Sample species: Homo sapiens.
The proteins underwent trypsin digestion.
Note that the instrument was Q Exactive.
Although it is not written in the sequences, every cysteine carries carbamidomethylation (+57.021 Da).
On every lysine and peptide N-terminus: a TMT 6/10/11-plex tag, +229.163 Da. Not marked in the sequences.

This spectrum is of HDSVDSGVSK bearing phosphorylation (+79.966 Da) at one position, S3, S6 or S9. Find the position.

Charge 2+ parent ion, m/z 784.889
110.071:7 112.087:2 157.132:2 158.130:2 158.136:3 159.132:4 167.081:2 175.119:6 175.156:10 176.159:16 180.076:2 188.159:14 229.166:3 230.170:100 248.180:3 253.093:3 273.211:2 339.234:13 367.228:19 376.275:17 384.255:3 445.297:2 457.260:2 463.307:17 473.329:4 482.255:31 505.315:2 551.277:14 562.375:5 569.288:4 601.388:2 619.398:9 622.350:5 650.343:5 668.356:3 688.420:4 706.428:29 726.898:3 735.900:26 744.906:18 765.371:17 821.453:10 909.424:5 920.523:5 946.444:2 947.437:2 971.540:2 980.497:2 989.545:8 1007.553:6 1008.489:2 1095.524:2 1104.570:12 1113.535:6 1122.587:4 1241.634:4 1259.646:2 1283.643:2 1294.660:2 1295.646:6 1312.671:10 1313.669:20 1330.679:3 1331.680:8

The modification resides on S3; written in full, HDS[Phospho]VDSGVSK. Agreement with y5 at 706.428, y6 at 821.453 and y7 at 920.523 is found for S3 but not for S6. When tested against y2 at 463.307, y5 at 706.428 and y6 at 821.453, the placement at S3 holds and the placement at S9 does not.

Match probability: 99%
Labelled peaks:
whole tag 230.170
b2 482.255
y5 706.428
precursor-H3PO4 2+ 735.900
b1 367.228
y1 376.275
y2 463.307
b5-H3PO4 765.371
b3-H3PO4 551.277
a1 339.234
y9-H3PO4 1104.570
y6 821.453
y4 619.398
y8-H3PO4 989.545
H immonium 110.071
b4-H3PO4 650.343
y7 920.523
b7-H3PO4 909.424
y3 562.375
y5-H2O 688.420
y2-H2O 445.297
b8-H3PO4 1008.489
b9-H3PO4 1095.524
y4-H2O 601.388